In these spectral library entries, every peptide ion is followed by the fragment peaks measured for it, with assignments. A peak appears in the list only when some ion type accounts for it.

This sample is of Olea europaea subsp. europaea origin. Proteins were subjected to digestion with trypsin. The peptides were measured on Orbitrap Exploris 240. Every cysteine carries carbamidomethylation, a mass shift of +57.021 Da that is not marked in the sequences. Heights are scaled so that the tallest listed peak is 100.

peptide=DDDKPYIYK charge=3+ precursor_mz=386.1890
129.102 100 y1-18
130.086 31 y1-17
136.076 79 Imm-Y
147.113 59 y1
203.065 18 a2
231.061 8 b2
292.166 5 y2-18
310.176 64 y2
342.192 7 y5^2
374.207 14 int PYI
406.236 5 y6^2
423.258 23 y3
463.754 5 y7^2
537.271 4 int PYIY
683.378 44 y5
Chance of being right: 99%

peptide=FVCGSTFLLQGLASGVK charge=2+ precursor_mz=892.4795
120.081 100 Imm-F
133.043 40 Imm-C(cam)
218.060 21 int CG
219.149 65 a2
247.145 20 b2
390.231 23 y4
407.177 17 b3
461.273 21 y5
631.379 38 y7
759.432 38 y8
872.530 57 y9
1132.678 32 y11
1377.776 26 y14
Chance of being right: 99%

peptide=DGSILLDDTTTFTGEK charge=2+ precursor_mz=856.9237
120.080 34 Imm-F
145.062 30 a2
147.113 27 y1
242.078 100 b3-18
260.088 100 b3
355.162 94 b4-18
373.174 50 b4
434.228 42 y4
468.248 30 b5-18
486.262 31 b5
783.373 33 y7
999.461 39 y9
1000.462 48 y9 13C
1114.497 58 y10
1227.560 61 y11
1340.656 55 y12
1341.651 71 y12 13C
Chance of being right: 90%

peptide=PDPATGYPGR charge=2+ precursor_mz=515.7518
127.087 2 int PG-28
136.076 15 Imm-Y
141.102 31 int PA-28
155.082 2 int PG
169.097 31 int PA
173.092 5 int AT
175.119 14 y1
185.092 41 a2
213.087 44 b2
232.141 3 y2
252.134 5 int PAT-18
270.146 7 int PAT
284.124 4 int DPA
312.167 13 y3-17
329.194 23 y3
352.181 6 y7-18^2
381.179 4 b4
400.706 24 y8-18^2
409.711 33 y8^2
458.225 4 y9-18^2
490.228 5 int PATGY
492.257 7 y4
549.278 33 y5
650.326 82 y6
703.358 5 y7-18
721.364 54 y7
800.407 4 y8-18
818.415 100 y8
933.443 15 y9
Chance of being right: 99%

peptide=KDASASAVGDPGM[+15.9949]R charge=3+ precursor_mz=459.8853
129.102 8 int VG-28
157.097 12 int VG
171.113 4 int AV
175.118 5 y1
206.619 17 y4-64^2
238.618 40 y4^2
244.129 6 b2
271.631 4 b6-18^2
272.125 7 b6-17^2
307.153 5 b7-18^2
379.175 10 y3
412.230 100 y4-64
455.223 7 b5-18
473.232 8 b5
476.228 87 y4
542.255 19 b6-18
560.267 16 b6
584.280 20 y6-64
603.312 10 a7
613.298 15 b7-18
631.304 66 b7
648.275 24 y6
Chance of being right: 85%
Alternative assignments: KDASASAVGDP[+15.9949]GMR (confidence 15%)

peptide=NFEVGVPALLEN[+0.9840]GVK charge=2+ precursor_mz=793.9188
120.081 41 Imm-F
129.102 23 y1-18
234.124 41 a2
245.093 13 b2-17
262.118 60 b2
391.162 37 b3
418.228 19 y4
547.261 18 b5
660.359 15 y6
910.451 21 b9-17
923.523 19 y9-18
941.530 100 y9
1097.613 32 y11
Chance of being right: 85%